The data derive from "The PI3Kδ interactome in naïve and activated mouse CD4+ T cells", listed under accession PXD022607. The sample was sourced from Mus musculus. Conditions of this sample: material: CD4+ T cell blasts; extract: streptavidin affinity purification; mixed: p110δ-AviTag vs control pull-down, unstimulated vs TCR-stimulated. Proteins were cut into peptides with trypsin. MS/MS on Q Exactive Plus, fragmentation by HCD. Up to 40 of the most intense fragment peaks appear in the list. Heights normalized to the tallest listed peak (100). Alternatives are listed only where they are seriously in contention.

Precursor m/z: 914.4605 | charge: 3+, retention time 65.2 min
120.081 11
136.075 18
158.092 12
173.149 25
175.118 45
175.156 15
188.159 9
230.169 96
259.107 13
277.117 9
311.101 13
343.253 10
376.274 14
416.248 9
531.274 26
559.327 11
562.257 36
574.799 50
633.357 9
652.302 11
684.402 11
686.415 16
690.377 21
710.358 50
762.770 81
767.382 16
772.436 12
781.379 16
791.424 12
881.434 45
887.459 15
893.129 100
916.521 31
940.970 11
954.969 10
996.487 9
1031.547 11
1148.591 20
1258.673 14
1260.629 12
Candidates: {"[+229.1629]-WDETK[+229.1629]GEDNIDFM[+15.9949]PTILSR": "90%"}
PTMs: a TMT 6/10/11-plex tag on the N-terminus, a TMT 6/10/11-plex tag on K5 and oxidation on M13 | Elemental formula: C115[13C]8H191N27[15N]2O39S | Error: -6.8 ppm | Matched intensity: 51% | Bonds covered: 8 of 18 | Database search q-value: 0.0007 | Source protein: DNA replication licensing factor MCM5 (Mcm5, P49718) | Protein's organism: Mus musculus | Measured neutral mass: 2740.360 Da | Order not shown by the fragments: E3-D8, I10-D11, P14-S18
Identified fragments: 120.081 = imm. F, 158.092 = y1-NH3, 175.118 = y1, 230.169 = cleaved tag, 416.248 = b1, 531.274 = b2, 686.415 = y6, 710.358 = b8^2, 767.382 = b9^2, 881.434 = b11^2, 893.129 = precursor-CH4SO^3, 916.521 = y8-CH4SO, 954.969 = b12^2, 1031.547 = y9-CH4SO, 1258.673 = y11-CH4SO